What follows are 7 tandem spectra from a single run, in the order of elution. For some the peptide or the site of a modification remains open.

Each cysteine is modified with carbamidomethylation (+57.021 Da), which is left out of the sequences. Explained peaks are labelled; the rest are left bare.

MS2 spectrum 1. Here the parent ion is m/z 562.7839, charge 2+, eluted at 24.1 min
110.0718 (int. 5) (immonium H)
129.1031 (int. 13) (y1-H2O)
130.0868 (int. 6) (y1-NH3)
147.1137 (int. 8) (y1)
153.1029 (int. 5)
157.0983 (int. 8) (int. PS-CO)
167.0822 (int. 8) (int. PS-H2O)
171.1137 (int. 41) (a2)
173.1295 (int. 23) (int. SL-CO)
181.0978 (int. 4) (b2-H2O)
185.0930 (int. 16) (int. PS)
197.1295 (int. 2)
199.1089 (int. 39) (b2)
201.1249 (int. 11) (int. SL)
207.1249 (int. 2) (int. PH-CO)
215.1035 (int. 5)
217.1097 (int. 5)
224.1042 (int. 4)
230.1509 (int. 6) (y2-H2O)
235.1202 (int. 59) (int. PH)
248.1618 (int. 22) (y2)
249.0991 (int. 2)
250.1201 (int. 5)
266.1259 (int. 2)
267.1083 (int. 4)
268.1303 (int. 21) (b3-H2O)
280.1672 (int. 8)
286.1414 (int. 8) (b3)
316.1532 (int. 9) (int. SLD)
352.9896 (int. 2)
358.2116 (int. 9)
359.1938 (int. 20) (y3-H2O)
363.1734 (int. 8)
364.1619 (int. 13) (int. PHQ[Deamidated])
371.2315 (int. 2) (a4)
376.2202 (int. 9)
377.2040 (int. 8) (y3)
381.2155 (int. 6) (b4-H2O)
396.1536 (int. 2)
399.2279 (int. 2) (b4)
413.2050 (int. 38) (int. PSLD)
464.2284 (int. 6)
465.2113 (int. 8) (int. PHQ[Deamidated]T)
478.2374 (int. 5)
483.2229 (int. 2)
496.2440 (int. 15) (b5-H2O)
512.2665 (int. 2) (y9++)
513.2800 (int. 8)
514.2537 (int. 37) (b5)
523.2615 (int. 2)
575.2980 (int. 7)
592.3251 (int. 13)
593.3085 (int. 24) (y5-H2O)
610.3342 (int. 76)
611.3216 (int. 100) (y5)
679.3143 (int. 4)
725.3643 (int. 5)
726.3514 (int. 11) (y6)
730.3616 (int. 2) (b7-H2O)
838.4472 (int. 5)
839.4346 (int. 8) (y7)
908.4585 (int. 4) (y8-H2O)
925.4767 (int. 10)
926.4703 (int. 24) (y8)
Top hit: TPSLDPHQ[Deamidated]TK [0.98]
Mass error: +2.0 ppm
Source protein: Signal transducer and activator of transcription 2 (STAT2, P52630)
Protein's organism: Homo sapiens
Measured neutral mass: 1123.553 Da

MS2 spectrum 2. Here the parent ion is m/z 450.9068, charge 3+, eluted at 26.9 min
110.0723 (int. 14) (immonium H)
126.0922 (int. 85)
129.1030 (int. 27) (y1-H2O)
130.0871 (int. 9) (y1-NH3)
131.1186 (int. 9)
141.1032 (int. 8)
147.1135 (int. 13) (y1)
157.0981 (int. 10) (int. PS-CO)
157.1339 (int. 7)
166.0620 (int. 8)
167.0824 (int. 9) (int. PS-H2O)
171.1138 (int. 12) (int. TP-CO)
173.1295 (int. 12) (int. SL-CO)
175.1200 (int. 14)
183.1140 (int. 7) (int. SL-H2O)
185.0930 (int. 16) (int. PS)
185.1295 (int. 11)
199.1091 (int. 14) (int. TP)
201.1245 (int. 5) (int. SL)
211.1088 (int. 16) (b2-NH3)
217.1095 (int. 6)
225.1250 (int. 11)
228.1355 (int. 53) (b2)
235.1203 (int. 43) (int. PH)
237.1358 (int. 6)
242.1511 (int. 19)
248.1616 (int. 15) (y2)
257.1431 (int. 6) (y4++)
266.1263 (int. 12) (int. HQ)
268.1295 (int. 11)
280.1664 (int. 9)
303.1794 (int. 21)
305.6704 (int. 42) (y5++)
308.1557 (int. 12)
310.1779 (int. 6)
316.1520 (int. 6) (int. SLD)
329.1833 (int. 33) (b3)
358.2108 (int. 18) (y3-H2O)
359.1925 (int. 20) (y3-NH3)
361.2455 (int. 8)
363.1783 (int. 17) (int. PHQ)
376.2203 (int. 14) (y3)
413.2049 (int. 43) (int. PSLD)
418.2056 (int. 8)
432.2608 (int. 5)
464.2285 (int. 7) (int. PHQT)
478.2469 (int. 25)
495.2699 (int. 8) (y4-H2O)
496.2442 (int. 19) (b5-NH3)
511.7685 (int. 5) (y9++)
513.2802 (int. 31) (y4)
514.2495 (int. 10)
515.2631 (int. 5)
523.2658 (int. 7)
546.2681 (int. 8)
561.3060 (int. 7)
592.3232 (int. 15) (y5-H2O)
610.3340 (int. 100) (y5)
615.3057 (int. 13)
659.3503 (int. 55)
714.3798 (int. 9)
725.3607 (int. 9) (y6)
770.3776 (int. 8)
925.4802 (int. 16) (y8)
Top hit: [Acetyl]-GKTPSLDPHQTK [0.98]
Mass error: +3.4 ppm
Source protein: Signal transducer and activator of transcription 2 (STAT2, P52630)
Protein's organism: Homo sapiens
Measured neutral mass: 1349.699 Da

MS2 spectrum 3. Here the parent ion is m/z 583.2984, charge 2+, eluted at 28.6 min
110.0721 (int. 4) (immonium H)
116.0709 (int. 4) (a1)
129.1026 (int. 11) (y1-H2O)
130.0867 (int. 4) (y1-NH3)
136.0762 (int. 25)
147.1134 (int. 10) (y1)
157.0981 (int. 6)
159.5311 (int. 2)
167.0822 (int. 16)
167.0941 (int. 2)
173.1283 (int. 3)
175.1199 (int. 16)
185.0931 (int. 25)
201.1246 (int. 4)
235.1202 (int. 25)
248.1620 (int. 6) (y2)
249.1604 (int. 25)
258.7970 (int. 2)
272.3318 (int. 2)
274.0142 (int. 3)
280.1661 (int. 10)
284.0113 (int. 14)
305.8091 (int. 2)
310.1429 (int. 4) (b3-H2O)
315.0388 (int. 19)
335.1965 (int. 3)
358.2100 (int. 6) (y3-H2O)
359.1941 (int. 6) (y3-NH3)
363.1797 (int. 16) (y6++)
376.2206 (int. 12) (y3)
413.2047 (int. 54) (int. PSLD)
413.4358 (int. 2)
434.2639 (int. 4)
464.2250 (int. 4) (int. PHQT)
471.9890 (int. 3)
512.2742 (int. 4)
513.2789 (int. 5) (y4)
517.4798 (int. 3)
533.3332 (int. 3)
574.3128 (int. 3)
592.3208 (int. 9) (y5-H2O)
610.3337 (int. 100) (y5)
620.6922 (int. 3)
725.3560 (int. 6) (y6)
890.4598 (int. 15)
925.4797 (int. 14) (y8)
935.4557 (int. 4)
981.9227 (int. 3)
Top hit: [Acetyl]-TPSLDPHQTK [0.99]
Mass error: +4.1 ppm
Source protein: Signal transducer and activator of transcription 2 (STAT2, P52630)
Protein's organism: Homo sapiens
Measured neutral mass: 1164.582 Da

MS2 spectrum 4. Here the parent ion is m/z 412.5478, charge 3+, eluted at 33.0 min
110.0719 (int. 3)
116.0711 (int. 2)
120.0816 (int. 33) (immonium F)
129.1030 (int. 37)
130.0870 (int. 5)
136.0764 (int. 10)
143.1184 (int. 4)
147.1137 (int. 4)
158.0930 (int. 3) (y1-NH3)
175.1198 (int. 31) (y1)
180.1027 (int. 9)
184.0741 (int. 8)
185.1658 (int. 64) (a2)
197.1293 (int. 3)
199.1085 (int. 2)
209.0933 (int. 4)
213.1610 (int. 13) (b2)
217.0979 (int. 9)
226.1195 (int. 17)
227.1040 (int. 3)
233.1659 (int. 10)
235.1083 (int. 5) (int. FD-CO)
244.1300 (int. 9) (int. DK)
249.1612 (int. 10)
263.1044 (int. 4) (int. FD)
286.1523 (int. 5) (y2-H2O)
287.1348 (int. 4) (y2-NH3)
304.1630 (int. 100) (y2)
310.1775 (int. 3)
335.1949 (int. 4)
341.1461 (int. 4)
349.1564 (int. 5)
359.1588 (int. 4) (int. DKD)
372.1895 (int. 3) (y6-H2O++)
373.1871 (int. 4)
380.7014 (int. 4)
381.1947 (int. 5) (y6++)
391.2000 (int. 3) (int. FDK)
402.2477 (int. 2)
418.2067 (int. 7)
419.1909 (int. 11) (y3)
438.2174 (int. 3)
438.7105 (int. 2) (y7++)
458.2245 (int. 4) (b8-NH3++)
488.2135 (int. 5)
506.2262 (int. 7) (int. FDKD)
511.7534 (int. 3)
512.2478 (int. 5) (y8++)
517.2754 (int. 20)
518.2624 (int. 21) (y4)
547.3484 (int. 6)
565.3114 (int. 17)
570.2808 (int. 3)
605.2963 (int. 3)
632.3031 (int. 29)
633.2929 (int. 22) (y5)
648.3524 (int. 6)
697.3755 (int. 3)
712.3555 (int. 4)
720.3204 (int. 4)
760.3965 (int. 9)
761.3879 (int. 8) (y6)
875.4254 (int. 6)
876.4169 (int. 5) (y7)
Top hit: VLFDKDVN[Deamidated]ER [0.99]
Mass error: +1.8 ppm
Source protein: Signal transducer and activator of transcription 1-alpha/beta (STAT1, P42224)
Protein's organism: Homo sapiens
Measured neutral mass: 1234.622 Da

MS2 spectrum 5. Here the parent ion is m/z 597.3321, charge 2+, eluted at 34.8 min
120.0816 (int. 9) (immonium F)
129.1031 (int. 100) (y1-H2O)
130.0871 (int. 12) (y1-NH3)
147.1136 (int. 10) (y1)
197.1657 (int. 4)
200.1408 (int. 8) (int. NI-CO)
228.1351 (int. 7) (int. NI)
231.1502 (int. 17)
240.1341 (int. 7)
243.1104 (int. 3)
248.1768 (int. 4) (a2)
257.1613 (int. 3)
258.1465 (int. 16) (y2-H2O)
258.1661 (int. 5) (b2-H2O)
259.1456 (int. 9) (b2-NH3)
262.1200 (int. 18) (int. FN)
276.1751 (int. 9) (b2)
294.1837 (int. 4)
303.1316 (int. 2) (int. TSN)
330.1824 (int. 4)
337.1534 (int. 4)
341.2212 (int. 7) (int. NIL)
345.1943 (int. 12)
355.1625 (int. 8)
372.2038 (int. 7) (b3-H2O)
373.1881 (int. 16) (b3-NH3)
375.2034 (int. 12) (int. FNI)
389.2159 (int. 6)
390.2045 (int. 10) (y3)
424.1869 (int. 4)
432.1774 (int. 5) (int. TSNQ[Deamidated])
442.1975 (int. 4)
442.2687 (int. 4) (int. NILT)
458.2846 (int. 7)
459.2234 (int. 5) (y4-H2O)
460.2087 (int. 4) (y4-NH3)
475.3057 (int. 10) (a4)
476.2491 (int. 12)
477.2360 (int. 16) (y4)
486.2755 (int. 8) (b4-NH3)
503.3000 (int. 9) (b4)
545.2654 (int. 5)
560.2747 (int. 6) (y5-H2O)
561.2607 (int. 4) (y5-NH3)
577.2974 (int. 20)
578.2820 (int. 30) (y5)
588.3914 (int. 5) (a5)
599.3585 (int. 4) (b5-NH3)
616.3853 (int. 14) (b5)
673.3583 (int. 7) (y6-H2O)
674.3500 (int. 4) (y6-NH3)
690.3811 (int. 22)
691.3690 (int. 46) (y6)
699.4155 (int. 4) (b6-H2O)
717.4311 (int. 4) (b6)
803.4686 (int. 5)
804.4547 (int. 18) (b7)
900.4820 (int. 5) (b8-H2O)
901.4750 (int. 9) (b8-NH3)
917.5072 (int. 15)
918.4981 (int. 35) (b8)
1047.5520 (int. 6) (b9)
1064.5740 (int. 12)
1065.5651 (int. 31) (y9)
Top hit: KFNILTSNQ[Deamidated]K [0.55]; alternatively KFNILTSN[Deamidated]QK [0.45]
Too few site-determining ions to place the modification firmly.
Source protein: Signal transducer and activator of transcription 2 (STAT2, P52630)
Protein's organism: Homo sapiens
Measured neutral mass: 1192.650 Da

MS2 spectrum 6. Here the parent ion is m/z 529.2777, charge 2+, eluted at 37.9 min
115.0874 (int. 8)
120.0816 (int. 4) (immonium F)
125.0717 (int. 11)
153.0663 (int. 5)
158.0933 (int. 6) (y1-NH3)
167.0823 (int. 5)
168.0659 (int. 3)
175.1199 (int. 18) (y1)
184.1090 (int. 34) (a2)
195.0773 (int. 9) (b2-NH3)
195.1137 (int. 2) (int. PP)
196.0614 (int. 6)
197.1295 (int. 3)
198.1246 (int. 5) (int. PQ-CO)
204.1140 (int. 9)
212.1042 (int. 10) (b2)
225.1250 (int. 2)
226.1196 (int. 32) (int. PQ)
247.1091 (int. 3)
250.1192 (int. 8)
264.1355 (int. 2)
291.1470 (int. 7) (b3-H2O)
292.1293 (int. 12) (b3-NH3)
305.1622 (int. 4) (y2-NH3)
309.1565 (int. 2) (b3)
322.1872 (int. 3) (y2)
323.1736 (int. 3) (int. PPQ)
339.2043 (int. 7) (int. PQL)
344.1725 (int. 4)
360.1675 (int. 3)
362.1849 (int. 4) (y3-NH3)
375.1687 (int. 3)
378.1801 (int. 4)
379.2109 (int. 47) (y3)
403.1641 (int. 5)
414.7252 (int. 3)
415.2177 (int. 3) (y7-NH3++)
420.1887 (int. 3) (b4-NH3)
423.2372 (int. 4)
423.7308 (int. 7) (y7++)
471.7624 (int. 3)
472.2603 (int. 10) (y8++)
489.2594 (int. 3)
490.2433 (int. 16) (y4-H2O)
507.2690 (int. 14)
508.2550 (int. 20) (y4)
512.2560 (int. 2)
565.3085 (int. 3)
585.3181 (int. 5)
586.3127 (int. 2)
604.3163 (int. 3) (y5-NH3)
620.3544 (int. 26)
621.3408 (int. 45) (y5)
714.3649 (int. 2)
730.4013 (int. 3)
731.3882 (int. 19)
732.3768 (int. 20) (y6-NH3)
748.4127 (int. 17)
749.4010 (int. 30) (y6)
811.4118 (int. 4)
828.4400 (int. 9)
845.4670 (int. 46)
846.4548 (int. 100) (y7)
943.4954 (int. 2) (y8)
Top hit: NPPQLQ[Deamidated]GFR [0.60]; alternatively NPPQ[Deamidated]LQGFR [0.35]
Too few site-determining ions to place the modification firmly.
Source protein: Signal transducer and activator of transcription 2 (STAT2, P52630)
Protein's organism: Homo sapiens
Measured neutral mass: 1056.541 Da

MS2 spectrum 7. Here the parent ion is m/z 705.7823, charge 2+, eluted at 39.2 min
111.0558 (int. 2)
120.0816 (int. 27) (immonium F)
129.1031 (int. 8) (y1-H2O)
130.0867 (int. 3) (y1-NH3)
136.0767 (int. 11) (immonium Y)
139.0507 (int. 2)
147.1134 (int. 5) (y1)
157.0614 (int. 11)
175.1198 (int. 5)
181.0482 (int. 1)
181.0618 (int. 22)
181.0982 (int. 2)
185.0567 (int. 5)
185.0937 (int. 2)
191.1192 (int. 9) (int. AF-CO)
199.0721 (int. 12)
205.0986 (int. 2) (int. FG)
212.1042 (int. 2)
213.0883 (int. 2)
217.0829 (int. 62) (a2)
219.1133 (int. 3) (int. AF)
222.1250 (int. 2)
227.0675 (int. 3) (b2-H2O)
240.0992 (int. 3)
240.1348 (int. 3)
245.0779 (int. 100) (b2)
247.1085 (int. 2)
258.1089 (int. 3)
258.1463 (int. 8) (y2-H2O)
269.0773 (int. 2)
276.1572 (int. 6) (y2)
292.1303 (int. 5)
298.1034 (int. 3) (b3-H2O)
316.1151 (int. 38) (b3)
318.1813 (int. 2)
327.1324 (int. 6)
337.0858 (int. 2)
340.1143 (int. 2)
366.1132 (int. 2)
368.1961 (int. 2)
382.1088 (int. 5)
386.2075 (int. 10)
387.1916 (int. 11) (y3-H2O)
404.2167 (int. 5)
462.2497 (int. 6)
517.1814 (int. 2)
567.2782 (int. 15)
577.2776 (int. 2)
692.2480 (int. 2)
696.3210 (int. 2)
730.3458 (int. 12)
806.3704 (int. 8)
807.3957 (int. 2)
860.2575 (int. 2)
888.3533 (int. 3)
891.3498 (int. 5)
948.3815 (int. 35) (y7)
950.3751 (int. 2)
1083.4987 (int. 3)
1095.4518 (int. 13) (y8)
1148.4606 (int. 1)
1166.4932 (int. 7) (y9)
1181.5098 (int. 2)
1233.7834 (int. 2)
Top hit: DEAFGCYYQ[Deamidated]EK [0.99]
Mass error: +3.9 ppm
Source protein: Signal transducer and activator of transcription 2 (STAT2, P52630)
Protein's organism: Homo sapiens
Measured neutral mass: 1409.550 Da

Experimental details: The sample analysed here came from Homo sapiens. Digested with trypsin. Fragmentation | HCD.